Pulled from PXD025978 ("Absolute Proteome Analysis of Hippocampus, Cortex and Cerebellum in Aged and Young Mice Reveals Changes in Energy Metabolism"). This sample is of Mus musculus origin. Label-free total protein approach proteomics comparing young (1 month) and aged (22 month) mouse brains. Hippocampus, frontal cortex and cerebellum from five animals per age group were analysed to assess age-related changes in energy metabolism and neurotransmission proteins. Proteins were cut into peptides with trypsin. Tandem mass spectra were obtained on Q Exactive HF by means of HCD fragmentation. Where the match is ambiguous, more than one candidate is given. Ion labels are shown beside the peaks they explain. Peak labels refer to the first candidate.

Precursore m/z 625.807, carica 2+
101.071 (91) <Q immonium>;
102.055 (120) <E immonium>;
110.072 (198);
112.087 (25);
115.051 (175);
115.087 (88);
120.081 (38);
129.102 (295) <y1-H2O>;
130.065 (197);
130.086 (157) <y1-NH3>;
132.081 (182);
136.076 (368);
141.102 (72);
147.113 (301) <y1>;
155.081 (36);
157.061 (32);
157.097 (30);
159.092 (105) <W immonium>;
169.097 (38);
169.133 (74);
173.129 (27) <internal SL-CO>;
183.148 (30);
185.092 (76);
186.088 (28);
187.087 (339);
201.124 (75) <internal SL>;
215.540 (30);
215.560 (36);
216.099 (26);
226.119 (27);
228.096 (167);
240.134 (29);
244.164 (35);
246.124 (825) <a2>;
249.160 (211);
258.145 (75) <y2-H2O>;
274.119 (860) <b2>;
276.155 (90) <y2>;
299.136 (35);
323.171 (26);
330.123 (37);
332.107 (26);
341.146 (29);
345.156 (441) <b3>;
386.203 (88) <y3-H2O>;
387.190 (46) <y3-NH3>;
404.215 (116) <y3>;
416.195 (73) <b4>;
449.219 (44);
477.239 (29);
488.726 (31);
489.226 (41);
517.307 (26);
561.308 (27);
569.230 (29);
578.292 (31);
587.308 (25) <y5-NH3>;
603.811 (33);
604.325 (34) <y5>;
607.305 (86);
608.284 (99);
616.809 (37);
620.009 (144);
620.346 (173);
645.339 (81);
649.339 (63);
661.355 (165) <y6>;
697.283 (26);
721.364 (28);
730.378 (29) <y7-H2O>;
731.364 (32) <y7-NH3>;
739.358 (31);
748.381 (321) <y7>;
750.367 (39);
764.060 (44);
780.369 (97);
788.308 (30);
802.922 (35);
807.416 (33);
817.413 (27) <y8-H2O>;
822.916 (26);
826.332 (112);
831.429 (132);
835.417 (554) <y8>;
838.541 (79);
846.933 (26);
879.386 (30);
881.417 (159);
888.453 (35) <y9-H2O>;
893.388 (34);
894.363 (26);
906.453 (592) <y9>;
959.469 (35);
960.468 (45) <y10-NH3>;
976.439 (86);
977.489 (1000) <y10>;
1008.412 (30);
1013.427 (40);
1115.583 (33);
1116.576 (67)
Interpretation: SWAASSGSLQEK
Probability: 0.99
PTMs: none | Elemental formula: C53H83N15O20 | Cleavages seen: 9 of 11 | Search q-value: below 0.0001 | Protein match: Solute carrier family 4 (anion exchanger), member 4 (Slc4a4, A0A571BE55) | Protein positions: 12-23 | Organism: Mus musculus | Order not fixed by the main ion series: S1-W2, S8-L9